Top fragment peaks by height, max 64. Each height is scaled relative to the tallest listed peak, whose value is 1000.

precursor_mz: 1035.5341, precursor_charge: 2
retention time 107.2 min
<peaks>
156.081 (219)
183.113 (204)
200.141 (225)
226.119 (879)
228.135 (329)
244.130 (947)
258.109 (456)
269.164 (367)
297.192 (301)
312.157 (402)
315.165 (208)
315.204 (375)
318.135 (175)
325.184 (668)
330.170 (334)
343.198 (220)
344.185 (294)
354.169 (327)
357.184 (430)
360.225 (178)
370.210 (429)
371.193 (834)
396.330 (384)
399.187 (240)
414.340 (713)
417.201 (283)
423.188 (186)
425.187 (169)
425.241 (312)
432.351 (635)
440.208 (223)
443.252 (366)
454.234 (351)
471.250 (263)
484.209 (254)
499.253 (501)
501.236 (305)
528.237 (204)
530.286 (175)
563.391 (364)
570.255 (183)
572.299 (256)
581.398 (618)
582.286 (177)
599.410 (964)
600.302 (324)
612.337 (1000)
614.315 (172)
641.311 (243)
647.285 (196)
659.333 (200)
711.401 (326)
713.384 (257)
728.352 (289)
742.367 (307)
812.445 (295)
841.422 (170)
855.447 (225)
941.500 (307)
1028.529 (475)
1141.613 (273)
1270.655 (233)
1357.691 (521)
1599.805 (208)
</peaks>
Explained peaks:
* 269.16 = y2 +LH
* 370.21 = y3 +T
* 499.25 = y4 +E
* 612.34 = y5 +L
* 711.40 = y6 +V
* 812.45 = y7 +T
* 941.50 = y8 +E
* 1028.53 = y9 +S
* 1141.61 = y10 +L
* 1270.66 = y11 +E
* 1357.69 = y12 +S
* 1599.81 = y14 +EL
* 244.13 = b3 +VGS
* 343.20 = b4 +V
* 600.30 = b6 +QE
* 713.38 = b7 +L
* 855.45 = y15-H2O++
* 226.12 = b3-H2O
* 325.18 = b4-H2O
* 454.23 = b5-NH3
* 582.29 = b6-H2O
* 315.20 = a4
* 200.14 = internal VQ-CO
* 228.14 = internal VQ
* 258.11 = internal QE
* 315.17 = internal SVQ
* 344.19 = internal LET
* 371.19 = internal QEL
* 417.20 = internal SELS
* 443.25 = internal LSEL
Shortlist:
1. VGSVQELSELSETVLETLH, probability 99%
Modifications: none; Calculated monoisotopic mass: 2069.0528 Da; Error: +0.4 ppm; Explained intensity: 54%; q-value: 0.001; Protein: Collagen alpha-3(VI) chain (Col6a3, E9PWQ3); Organism: Mus musculus; Peptide ends: one end was not made by the enzyme

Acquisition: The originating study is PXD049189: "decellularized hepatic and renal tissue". Organism: Mus musculus. The digesting enzyme was trypsin. Which instrument? impact II.